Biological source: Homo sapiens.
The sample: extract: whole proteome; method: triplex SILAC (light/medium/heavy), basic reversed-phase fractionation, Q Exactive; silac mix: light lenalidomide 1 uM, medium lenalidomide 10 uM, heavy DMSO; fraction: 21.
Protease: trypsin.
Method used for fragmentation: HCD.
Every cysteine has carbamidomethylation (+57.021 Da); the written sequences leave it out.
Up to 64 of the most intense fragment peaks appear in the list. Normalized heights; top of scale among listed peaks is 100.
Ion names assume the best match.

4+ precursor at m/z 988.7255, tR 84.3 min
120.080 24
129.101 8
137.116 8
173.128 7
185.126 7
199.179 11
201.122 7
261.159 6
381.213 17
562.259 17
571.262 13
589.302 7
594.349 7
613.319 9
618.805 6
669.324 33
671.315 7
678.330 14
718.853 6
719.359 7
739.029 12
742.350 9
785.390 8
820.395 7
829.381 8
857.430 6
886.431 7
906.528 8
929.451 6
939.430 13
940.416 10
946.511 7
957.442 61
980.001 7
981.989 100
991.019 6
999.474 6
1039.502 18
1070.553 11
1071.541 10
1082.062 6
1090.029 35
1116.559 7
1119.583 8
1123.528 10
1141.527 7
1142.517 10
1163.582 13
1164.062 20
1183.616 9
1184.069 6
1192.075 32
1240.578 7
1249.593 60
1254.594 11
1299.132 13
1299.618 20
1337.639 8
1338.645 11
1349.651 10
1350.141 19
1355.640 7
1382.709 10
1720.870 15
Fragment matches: y5+ (589.302) | y17++ (981.989) | y18++ (1039.502) | y19++ (1090.029) | y20++ (1163.582) | y21++ (1192.075) | y22++ (1249.593) | y23++ (1299.132) | y24++ (1349.651) | b6+ (671.315) | b7+ (742.350) | b8+ (829.381) | b9+ (957.442) | b11+ (1141.527) | b11++ (571.262) | b12+ (1254.594) | b13+ (1355.640) | b13++ (678.330) | b15++ (785.390) | y22-H2O++ (1240.578) | b9-H2O+ (939.430) | b9-NH3+ (940.416) | b11-H2O+ (1123.528) | b11-H2O++ (562.259) | b12-H2O++ (618.805) | b13-H2O+ (1337.639) | b13-NH3+ (1338.645) | b13-H2O++ (669.324) | b14-H2O++ (718.853) | b14-NH3++ (719.359) | b18-NH3++ (929.451) | a2+ (129.101) | internal SL-CO (173.128) | internal SL (201.122) | internal PSLTVD (613.319) | imm(F) (120.080) | y24++ M+1 (1350.141)
Top candidate: VGETFHASQPSLTVDGFTDPSNSERFCLGLLSNVNR [90%]
Chemical formula: C170H263N49O58S
Intensity explained: 72%
Stretches of unproven order: V1-H6, P10-S11, P20-L31, S32-R36